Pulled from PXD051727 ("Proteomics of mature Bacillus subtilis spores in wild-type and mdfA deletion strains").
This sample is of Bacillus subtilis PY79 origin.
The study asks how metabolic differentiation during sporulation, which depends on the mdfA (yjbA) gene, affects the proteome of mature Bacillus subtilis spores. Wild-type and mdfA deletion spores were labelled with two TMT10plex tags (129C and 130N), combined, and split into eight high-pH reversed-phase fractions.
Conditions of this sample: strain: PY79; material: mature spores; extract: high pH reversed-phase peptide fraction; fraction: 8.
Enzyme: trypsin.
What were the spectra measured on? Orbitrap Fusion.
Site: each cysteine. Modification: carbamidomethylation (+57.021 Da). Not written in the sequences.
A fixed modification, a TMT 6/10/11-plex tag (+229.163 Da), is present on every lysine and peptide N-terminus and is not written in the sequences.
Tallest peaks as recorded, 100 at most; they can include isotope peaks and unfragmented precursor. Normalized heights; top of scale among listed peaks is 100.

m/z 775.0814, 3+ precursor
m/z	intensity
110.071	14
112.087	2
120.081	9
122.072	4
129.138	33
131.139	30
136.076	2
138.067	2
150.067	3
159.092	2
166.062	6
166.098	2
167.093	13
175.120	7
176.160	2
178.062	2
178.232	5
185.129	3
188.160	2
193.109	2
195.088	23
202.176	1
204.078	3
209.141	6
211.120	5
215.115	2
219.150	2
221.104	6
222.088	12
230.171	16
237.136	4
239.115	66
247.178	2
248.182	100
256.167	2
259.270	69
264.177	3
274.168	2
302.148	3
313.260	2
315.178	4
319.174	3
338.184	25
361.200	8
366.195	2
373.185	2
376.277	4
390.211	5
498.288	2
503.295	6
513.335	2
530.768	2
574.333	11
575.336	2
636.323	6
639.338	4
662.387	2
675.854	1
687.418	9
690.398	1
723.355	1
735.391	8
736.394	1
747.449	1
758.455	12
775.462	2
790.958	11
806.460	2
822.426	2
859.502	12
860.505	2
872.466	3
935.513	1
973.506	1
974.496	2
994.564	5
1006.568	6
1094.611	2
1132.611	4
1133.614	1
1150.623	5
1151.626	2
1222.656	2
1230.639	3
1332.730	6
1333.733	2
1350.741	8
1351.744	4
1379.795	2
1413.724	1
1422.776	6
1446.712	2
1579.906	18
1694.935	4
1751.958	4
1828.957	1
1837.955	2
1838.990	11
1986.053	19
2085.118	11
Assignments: y1 175.12, y3 319.17, y4 390.21, y5 503.30, y6 574.33, y7 687.42, y8 758.46, y9 859.50, y10 1006.57, y12 1150.62, y14 1350.74, b7 973.51, b8²⁺ 530.77, b10 1230.64, y2-NH3 215.12, y3-NH3 302.15, y4-NH3 373.19, y12-H2O 1132.61, y14-H2O 1332.73, y19-H2O 1837.96, H immonium 110.07, R-NH3 immonium 112.09, F immonium 120.08, tag ion 230.17, reporter 129.14, reporter 131.14, y6 isotope 575.34, y9 isotope 860.51, y12-H2O isotope 1133.61, y12 isotope 1151.63, y14-H2O isotope 1333.73, y14 isotope 1351.74
Rank 1: THVFSGN[Deamidated]SIGSFTALALASGR
Confidence: probable, 90%
Formula: C100[13C]4H164N27[15N]O32
Theoretical neutral mass: 2322.2171 Da
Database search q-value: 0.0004
From protein: Putative sporulation hydrolase CotR (cotR, O06996)
Organism: Bacillus subtilis
Stretches of unproven order: T1-N7, S19-G20